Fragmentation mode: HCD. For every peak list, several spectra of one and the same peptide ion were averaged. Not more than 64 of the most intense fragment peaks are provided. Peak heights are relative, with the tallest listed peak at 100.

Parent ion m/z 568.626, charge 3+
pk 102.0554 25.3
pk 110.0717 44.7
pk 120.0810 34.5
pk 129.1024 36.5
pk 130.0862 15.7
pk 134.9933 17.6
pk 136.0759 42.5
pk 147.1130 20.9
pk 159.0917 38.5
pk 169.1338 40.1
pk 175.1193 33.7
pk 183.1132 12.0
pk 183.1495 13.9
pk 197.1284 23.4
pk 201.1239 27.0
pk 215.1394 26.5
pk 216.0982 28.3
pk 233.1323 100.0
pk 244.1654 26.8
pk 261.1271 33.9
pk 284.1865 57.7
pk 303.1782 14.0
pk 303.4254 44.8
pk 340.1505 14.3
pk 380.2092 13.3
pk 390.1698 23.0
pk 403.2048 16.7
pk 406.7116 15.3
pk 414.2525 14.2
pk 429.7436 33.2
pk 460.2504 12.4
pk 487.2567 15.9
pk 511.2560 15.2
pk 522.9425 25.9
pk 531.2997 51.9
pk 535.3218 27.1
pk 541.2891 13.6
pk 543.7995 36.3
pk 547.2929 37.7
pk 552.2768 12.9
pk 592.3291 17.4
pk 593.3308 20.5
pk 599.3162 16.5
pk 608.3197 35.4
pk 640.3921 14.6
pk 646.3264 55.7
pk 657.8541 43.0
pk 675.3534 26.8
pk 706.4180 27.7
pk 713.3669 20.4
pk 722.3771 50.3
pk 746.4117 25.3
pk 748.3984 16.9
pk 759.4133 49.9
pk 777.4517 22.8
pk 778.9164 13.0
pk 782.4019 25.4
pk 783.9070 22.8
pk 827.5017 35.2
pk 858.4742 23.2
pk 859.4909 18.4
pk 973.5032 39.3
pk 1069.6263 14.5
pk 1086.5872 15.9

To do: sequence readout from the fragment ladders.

Neutral precursor mass: 1702.856 Da, from m/z 568.626 at charge 3+.

y series read C-terminus first; origin at water plus a proton (19.018):
y1 175.1193: +156.1015 = R
y3 403.2048: +228.0855 = a gap that could be M + P, or N + N
y4 531.2997: +128.0949 = K
y5 646.3264: +115.0267 = D
y6 759.4133: +113.0869 = L/I
y7 858.4742: +99.0609 = V
y8 973.5032: +115.0290 = D
y9 1086.5872: +113.0840 = L/I
Last y ion to whole peptide (MH+): 617.28 = a gap, not read here

Reading the b ions from the N-terminus, with a proton (1.007) as the start:
b2 261.1271: +260.1198 = a gap that could be L/I + M(+15.99), or P + Y
b3 390.1698: +129.0427 = E

Joining the ladders at b 390.1698 and y 1086.5872: 228.11 = a gap that could be D + L/I, or E + V

That gives <gap 260.1198>E<gap 228.11>LDVLDK<gap 228.0855>R; these steps do not settle the rest. L is written for L/I.

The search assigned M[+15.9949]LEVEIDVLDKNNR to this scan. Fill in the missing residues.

Gap 260.1198 -> M[+15.9949]L (260.119)
Gap 228.11 -> VE (228.111)
Gap 228.0855 -> NN (228.086)
Peptide mass: 1702.856 Da (calculated).

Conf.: 99%
Matched peaks: a2 = 233.1323 | y5 = 646.3264 | y4 = 531.2997 | y12²⁺ = 722.3771 | y6 = 759.4133 | y11²⁺ = 657.8541 | y8 = 973.5032 | p-CH4SO³⁺ = 547.2929 | y9²⁺ = 543.7995 | y10²⁺ = 608.3197 | b2 = 261.1271 | y1 = 175.1193 | y7²⁺ = 429.7436 | b7-CH4SO = 782.4019 | immonium E = 102.0554 | b2-CH4SO = 197.1284 | y7 = 858.4742 | b3 = 390.1698 | y7 isotope = 859.4909 | y3 = 403.2048 | y10-H2O²⁺ = 599.3162 | y8²⁺ = 487.2567 | y9 = 1086.5872 | y6²⁺ = 380.2092 | y13²⁺ = 778.9164